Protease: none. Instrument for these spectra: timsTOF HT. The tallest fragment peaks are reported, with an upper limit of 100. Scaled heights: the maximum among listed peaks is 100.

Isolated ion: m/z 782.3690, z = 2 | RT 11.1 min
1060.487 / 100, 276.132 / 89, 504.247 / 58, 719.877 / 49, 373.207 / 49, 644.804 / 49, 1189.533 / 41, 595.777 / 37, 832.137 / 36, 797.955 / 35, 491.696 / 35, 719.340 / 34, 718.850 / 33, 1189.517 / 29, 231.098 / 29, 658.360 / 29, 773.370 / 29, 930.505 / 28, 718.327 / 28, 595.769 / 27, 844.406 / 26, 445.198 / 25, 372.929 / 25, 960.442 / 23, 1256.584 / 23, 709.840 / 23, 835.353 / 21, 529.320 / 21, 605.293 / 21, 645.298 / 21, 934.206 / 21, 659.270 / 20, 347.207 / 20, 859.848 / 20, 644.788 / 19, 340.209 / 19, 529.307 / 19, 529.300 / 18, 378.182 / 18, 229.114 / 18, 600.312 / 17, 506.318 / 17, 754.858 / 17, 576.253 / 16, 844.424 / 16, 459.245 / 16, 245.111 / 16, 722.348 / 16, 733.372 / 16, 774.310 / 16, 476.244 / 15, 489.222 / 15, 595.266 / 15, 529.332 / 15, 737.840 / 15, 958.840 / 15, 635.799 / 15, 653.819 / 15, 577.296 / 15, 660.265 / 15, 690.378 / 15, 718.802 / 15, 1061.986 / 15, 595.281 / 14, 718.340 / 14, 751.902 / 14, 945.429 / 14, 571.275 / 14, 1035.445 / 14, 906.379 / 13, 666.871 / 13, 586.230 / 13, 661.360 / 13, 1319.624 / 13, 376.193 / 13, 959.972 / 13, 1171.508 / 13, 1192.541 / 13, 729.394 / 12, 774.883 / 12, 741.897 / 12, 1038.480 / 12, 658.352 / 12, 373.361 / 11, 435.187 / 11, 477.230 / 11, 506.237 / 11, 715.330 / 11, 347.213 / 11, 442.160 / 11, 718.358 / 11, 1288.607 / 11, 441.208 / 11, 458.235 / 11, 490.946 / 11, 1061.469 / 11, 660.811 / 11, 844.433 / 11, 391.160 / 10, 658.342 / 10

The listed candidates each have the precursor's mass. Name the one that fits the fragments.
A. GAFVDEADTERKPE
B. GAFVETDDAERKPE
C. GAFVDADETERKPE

Option B.

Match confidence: very strong, 99%
Fragment ions: 1060.487 y9; 276.132 b3; 504.247 b5; 373.207 y3; 644.804 y11++; 1189.533 y10; 773.370 parent-H2O++; 835.353 b8; 605.293 b6; 529.307 y4; 844.424 y7; 245.111 y2; 595.266 y10++; 635.799 y11-H2O++; 577.296 a6; 718.340 y12++; 1035.445 b10; 906.379 b9; 1319.624 b12; 1171.508 y10-H2O; 729.394 y6; 658.352 y5; 1288.607 y11